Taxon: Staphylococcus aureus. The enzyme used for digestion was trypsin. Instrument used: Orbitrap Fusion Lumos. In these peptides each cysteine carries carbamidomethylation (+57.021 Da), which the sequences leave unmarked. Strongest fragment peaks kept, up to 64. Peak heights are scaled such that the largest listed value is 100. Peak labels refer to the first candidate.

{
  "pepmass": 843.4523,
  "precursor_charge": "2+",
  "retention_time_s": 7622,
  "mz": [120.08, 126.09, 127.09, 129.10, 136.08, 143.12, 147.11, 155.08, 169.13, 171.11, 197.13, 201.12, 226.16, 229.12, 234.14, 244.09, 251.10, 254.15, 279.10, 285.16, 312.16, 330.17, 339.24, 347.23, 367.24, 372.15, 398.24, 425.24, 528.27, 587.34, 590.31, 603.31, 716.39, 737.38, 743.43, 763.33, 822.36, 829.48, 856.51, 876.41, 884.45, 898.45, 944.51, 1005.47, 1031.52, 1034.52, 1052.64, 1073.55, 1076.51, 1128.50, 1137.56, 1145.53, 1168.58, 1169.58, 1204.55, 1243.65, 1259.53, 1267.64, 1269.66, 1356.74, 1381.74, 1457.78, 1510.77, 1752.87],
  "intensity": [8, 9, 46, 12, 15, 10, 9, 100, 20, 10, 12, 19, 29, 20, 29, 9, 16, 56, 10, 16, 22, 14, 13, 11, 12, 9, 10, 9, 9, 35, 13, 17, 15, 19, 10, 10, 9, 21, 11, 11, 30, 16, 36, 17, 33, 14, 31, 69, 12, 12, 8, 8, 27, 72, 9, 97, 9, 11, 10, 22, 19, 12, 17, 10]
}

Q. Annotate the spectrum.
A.
603.31	y5
716.39	y6 +I
829.48	y7 +L
944.51	y8 +D
1073.55	y9 +E
1243.65	y10 +K(ac)
1356.74	y11 +I
1457.78	y12 +T
229.12	b2 +DI
330.17	b3 +T
528.27	y9-H2O^2
312.16	b3-H2O
425.24	b4-H2O
201.12	a2
126.09	Imm-K(ac)-NH3
143.12	Imm-K(ac)

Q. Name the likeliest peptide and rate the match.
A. DITIK(ac)EDLIEEVAR
Est. probability: 90%